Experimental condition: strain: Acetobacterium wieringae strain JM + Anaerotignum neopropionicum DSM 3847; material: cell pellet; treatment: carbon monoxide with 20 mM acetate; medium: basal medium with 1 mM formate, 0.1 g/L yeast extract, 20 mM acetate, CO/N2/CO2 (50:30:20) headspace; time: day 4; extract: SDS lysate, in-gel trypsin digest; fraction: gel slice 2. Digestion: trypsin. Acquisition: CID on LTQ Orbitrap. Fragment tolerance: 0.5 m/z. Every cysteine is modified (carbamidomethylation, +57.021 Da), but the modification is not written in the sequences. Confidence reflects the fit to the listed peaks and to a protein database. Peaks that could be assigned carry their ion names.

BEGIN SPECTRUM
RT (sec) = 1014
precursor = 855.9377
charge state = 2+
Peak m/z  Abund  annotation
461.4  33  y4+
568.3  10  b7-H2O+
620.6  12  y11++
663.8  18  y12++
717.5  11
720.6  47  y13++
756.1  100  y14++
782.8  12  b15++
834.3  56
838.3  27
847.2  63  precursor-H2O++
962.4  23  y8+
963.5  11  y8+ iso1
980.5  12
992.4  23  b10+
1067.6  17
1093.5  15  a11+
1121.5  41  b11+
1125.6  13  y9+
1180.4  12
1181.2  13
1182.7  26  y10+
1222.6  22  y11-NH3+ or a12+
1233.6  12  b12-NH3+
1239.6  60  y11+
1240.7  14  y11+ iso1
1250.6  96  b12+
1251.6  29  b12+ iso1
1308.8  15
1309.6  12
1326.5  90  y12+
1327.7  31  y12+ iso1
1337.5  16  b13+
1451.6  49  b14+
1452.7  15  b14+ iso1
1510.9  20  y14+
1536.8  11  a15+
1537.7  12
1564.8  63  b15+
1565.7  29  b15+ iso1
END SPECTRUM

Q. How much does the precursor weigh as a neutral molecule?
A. Computed: 1709.861 Da. Method: (m/z − 1.00728) × 2.

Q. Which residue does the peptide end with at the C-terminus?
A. That is lysine (K).

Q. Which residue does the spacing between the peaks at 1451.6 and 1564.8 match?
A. Difference 113.2, in line with leucine or isoleucine (L/I) (residue mass 113.1).

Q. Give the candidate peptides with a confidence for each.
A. TVALSGGYSREESNIK - 99%

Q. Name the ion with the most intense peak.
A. Peak at m/z 756.1, assigned y14++: the last 14 residues (ALSGGYSREESNIK), charge 2+.